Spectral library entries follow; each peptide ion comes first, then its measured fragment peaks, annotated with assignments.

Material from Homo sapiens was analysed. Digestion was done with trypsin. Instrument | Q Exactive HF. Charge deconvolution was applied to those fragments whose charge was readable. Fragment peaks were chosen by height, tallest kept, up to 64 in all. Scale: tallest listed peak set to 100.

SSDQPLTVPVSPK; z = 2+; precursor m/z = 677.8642
147.076 15 a2
147.111 11 y1
157.060 17 b2-H2O
157.097 21
159.091 9
169.133 9
175.071 22 b2
175.119 25
183.113 10
183.149 17
187.071 17
197.128 12
201.124 12
203.067 11
211.143 21
212.205 75
212.229 24
242.148 14
244.093 23
244.165 41 y2
272.087 32 b3-H2O
272.170 34
284.160 25 internal-PVS
286.140 28
294.181 26 internal-PLT-H2O
302.262 13
307.125 20
312.191 19 internal-PLT
331.128 10
331.197 34 y3
509.306 10 y5-H2O
527.317 100 y5
560.276 11
572.275 26
614.005 9
626.383 19 y6
685.362 27
727.435 20 y7
871.457 26
928.922 10
937.569 50 y9
976.535 12
1013.478 13
Chance of being right: 0.99

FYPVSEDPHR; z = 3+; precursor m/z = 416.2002
147.112 13
158.093 8 y1-NH3
163.629 7
166.087 12
169.097 11
169.133 69
173.129 62
175.119 60 y1
186.124 24
187.108 13
187.145 10
189.088 9
197.129 15
201.123 23
205.119 19 y3 2+
214.118 9
215.137 7
226.567 8
235.119 9
245.895 17
258.145 12
270.182 13
283.143 44 a2
289.954 27
312.177 21 y2
315.197 8
392.202 12 y3-NH3
399.954 7
409.230 100 y3
435.732 8
569.264 10
630.394 55
636.914 7
740.333 32 y6
839.398 9 y7
987.933 8
Chance of being right: 0.99

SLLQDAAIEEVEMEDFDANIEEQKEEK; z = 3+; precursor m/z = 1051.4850
147.113 11 y1
159.077 9 internal-DA-CO
173.128 100 a2
175.119 10
185.128 13 internal-AI
187.071 14 internal-DA
197.128 9
199.180 24 internal-LL-CO
201.123 81 b2
213.078 25
213.100 15
213.120 11
227.176 32 internal-LL
228.133 13 internal-NI
229.119 15 internal-EV
240.134 9
242.150 24 internal-LQ
243.134 17 internal-IE
244.093 18 internal-QD
258.108 29 internal-EQ
258.141 12 y2-H2O
259.091 30 internal-EE
283.109 12
296.197 9 b3-H2O
298.104 12
311.106 8
312.154 11
314.208 16 b3
315.130 15 internal-QDA
340.151 26 internal-EEV-H2O
357.177 23 internal-LQD
358.163 16 internal-EEV
369.135 13
372.178 16 internal-IEE
386.166 10 internal-QDAA
387.188 11 y3-H2O
482.223 11
487.206 17 internal-EEVE
533.294 19 y4
611.276 25
629.279 9
644.324 11 y5-NH3
661.351 22 y5
739.353 9
790.397 21 y6
901.423 11 y7-H2O
919.438 37 y7
1032.526 16 y8
1146.559 22 y9
1197.570 8
1198.557 15
1217.615 28 y10
1218.602 22
1332.626 22 y11
1333.607 9
1479.684 29 y12
1481.702 9
1518.787 53
1577.704 11 y13-NH3
1594.725 32 y13
1723.779 15 y14
1724.754 17
1854.815 24 y15
1983.853 15 y16
Chance of being right: 0.99

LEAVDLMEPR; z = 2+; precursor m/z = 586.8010
147.112 2
158.093 2 y1-NH3
159.091 19
165.077 12
169.076 8
169.092 1
169.134 2
170.059 4
170.117 1
171.112 2
173.092 1
173.129 6
175.119 7 y1
195.087 10
197.127 5
197.146 1
199.179 1
201.123 6
212.153 13
213.086 2
215.103 1
215.138 26 a2
217.135 2
224.118 2
229.118 5
243.133 26 b2
244.165 4
251.128 6
255.145 8 y2-NH3
263.139 14
272.171 29 y2
279.124 8
286.138 3 internal-AVD
296.150 100
306.133 4
307.117 2
314.170 7 b3
324.144 74
360.161 2
366.176 1
384.197 1
401.213 1 y3
432.190 3
449.217 2
532.254 4 y4
559.356 4
645.337 20 y5
688.396 5
760.365 18 y6
816.449 5
859.432 8 y7
929.535 2
930.471 22 y8
947.476 2
1041.490 1
1059.505 3 y9
1149.300 1
Chance of being right: 0.99